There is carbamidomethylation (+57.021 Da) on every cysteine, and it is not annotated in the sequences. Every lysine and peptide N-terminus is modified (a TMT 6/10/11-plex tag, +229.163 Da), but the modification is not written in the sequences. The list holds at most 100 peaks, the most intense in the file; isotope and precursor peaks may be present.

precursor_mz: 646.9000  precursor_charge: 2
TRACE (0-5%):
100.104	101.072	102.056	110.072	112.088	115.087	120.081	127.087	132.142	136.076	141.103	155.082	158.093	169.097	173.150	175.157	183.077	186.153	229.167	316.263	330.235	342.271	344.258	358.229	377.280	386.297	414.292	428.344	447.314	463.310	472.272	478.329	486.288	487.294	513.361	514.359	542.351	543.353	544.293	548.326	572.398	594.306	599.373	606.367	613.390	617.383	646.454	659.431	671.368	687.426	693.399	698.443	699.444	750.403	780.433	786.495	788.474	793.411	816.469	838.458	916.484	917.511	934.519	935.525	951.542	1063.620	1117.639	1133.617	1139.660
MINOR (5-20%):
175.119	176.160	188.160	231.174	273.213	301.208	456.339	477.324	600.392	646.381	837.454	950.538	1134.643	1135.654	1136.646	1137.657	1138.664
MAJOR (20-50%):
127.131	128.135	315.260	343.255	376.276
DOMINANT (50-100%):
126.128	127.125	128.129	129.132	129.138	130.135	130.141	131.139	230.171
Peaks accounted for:
mz,ion
376.276,y1 +K
477.324,y2 +T
606.367,y3 +E
693.399,y4 +S
780.433,y5 +S
837.454,y6 +G
950.538,y7 +I
343.255,b1 +I
456.339,b2 +I
513.361,b3 +G
600.392,b4 +S
687.426,b5 +S
816.469,b6 +E
917.511,b7 +T
315.260,a1
428.344,a2
572.398,a4
659.431,a5
788.474,a6
102.056,imm. E
230.171,tag ion
126.128,reporter
127.125,reporter
127.131,reporter
128.129,reporter
128.135,reporter
129.132,reporter
129.138,reporter
130.135,reporter
130.141,reporter
131.139,reporter
132.142,reporter 13C
231.174,tag ion 13C
316.263,a1 13C
344.258,b1 13C
377.280,y1 13C
478.329,y2 13C
838.458,y6 13C
951.542,y7 13C
Proposed peptide: IIGSSETK
Confidence: very high, 99%
Modifications: only the fixed ones | Molecular formula: C51[13C]8H103N11[15N]2O18 | Precursor mass error: +7.8 ppm | Explained intensity: 81% | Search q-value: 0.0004 | Protein: LIM domain only 7 (Lmo7, F6VG99) | Residues: 1025-1032 | Observed mass: 1291.785 Da | Order taken from the database: none

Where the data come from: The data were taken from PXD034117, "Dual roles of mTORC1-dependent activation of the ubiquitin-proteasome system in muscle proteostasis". The sample material stems from Mus musculus. The sample: material: skeletal muscle. Proteins were cut into peptides with trypsin. Acquired on Q Exactive HF.